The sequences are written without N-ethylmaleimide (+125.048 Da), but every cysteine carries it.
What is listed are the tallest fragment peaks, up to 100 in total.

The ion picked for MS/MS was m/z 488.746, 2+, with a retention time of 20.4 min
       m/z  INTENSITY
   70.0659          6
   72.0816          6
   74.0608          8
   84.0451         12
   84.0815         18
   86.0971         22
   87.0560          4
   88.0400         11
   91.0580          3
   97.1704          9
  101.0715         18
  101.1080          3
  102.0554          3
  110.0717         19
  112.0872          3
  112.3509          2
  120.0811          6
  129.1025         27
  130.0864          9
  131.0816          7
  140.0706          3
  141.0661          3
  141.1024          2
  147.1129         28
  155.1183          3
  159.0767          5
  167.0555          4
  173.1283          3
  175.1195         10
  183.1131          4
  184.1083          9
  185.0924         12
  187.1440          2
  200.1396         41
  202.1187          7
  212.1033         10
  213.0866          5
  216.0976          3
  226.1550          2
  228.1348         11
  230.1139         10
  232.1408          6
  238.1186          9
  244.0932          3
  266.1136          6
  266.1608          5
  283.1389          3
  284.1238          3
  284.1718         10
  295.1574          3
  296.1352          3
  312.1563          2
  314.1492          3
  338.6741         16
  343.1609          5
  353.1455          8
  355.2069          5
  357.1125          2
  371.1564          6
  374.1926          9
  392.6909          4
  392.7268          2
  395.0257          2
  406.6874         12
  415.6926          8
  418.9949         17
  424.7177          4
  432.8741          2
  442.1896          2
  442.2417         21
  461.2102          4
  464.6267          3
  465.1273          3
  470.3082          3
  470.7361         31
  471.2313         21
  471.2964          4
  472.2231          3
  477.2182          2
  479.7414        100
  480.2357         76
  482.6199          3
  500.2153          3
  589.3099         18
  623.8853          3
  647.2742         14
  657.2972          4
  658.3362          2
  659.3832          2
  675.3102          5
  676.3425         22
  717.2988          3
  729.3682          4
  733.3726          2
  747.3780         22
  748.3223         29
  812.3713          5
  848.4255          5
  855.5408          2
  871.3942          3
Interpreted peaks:
imm. T: 74.0608
imm. Q-NH3: 84.0451
imm. K-NH3: 84.0815
a1: 101.0715
imm. K: 101.1080
imm. H: 110.0717
imm. F: 120.0811
y1-H2O: 129.1025
y1-NH3: 130.0864
internal-AS-CO: 131.0816
internal-AS-H2O: 141.0661
y1: 147.1129
internal-AS: 159.0767
a2: 202.1187
b2-H2O: 212.1033
b2-NH3: 213.0866
b2: 230.1139
y2-H2O: 266.1608
b3-H2O: 283.1389
b3-NH3: 284.1238
y2: 284.1718
y5^2+: 295.1574
internal-SAH: 296.1352
y6^2+: 338.6741
y3: 355.2069
b4-NH3: 371.1564
y7^2+: 374.1926
b8-H2O^2+: 406.6874
b8^2+: 415.6926
y8^2+: 424.7177
y4: 442.2417
prec-H2O^2+: 479.7414
prec-NH3^2+: 480.2357
y5: 589.3099
y6-H2O: 658.3362
b7-H2O: 675.3102
y6: 676.3425
y7-H2O: 729.3682
y7: 747.3780
b8-H2O: 812.3713
y8: 848.4255
Best hit: QTASFSAHK 99%
PTMs: none
Elemental formula: C42H65N13O14
Calculated monoisotopic mass: 975.4774 Da
Share of listed intensity explained: 59%
Bond coverage: 8 of 8
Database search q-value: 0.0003
Neutral mass: 975.477 Da

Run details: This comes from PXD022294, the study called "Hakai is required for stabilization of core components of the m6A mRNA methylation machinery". The material is from Drosophila melanogaster. Digested with trypsin. Fragment spectra were generated by HCD and measured on Q Exactive Plus.